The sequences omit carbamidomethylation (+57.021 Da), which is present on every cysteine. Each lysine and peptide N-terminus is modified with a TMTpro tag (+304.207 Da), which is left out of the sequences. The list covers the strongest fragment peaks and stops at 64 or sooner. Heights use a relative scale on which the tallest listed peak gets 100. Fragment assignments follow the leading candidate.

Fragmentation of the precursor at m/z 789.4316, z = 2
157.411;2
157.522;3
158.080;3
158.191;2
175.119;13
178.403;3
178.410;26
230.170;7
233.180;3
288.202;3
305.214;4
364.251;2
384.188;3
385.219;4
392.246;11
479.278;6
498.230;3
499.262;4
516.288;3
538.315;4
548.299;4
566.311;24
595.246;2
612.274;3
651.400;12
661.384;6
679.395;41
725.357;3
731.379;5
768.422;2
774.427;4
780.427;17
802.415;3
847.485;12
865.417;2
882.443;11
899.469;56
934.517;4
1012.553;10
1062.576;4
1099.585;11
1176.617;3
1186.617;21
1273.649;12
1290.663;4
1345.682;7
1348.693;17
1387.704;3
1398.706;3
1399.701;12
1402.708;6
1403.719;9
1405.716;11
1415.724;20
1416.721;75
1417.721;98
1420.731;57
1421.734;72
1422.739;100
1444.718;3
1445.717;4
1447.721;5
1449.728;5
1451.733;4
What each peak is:
y8: 899.469
b4: 679.395
b3: 566.311
y11: 1186.617
p-H2O++: 780.427
y1: 175.119
a4: 651.400
b6: 847.485
y10: 1099.585
b1: 392.246
y8-NH3: 882.443
y9: 1012.553
b2: 479.278
b4-H2O: 661.384
y6: 731.379
a3: 538.315
b7: 934.517
intact tag: 305.214
b8: 1062.576
y4-NH3: 499.262
b10: 1290.663
y3-NH3: 385.219
b3-H2O: 548.299
y4: 516.288
y7: 802.415
PASQNN internal: 612.274
b9: 1176.617
PASQN internal: 498.230
y2: 288.202
PASQ internal: 384.188
a1: 364.251
Candidates:
* SSSLPASQNNLR, probability 99%
Elemental formula: C59[13C]7H113N19[15N]2O23; Calculated mass: 1576.8494 Da; Mass error: -0.5 ppm; Backbone bonds with an ion: 11 of 11; Neutral mass: 1576.849 Da; Stretches of unproven order: none

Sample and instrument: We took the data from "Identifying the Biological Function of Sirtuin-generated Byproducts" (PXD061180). The biological material was derived from Homo sapiens. Conditions of this sample: strain: HCT116; material: cell lysate; extract: soluble fraction after 48-58 °C heat gradient; multiplexed treatments: water control, O-acetyl-ADP-ribose, ADP-ribose, nicotinamide, NAD, AMP (1 mM each). Digestion was done with trypsin. Spectra were acquired by HCD fragmentation; the instrument was Orbitrap Fusion Lumos.